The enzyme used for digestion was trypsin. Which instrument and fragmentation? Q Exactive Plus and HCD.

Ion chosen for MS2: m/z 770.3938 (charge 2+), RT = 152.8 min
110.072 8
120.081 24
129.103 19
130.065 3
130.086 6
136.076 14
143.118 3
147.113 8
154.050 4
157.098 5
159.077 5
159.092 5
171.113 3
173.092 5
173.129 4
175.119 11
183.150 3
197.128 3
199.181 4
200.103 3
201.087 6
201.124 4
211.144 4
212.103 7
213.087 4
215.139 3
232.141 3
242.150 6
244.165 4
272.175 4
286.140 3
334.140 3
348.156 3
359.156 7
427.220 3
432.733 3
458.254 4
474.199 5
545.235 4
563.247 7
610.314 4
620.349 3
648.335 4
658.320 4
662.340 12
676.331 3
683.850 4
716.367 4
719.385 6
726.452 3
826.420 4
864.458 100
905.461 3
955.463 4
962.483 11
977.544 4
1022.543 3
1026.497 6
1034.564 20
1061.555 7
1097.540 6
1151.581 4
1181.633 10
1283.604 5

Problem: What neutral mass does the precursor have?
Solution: 1538.773 Da, i.e. (m/z − 1.00728) × 2.

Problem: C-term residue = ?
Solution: R (arginine).

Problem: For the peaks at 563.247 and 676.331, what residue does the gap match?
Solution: With a residue mass of 113.084, leucine or isoleucine (L/I) matches the gap of 113.084.

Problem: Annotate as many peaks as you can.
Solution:
- y1, 175.119
- y2, 232.141
- y8, 864.458
- y8(2+), 432.733
- y9, 977.544
- y10, 1034.564
- y11, 1181.633
- b2, 159.077
- b4, 359.156
- b6, 563.247
- b7, 676.331
- b3-H2O, 212.103
- b6-H2O, 545.235
- b7-H2O, 658.320
- a7, 648.335
- internal GI-CO, 143.118
- internal GI, 171.113
- internal AE-CO, 173.092
- internal IP-CO, 183.150
- internal TL-H2O, 197.128
- internal AE, 201.087
- internal IP, 211.144
- internal TL, 215.139
- internal EFG, 334.140
- internal AEF, 348.156
- imm(F), 120.081
- imm(Y), 136.076

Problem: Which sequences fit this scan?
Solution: ASAEFGIPTGTLYGR, confident

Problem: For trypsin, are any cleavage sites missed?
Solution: None present.

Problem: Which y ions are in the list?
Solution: y1, y2, y8, y9, y10 and y11.

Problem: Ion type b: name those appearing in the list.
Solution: b2, b4, b6 and b7.

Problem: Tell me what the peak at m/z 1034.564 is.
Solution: You are looking at y10 at m/z 1034.564, which corresponds to the last 10 residues (GIPTGTLYGR), charge 1+.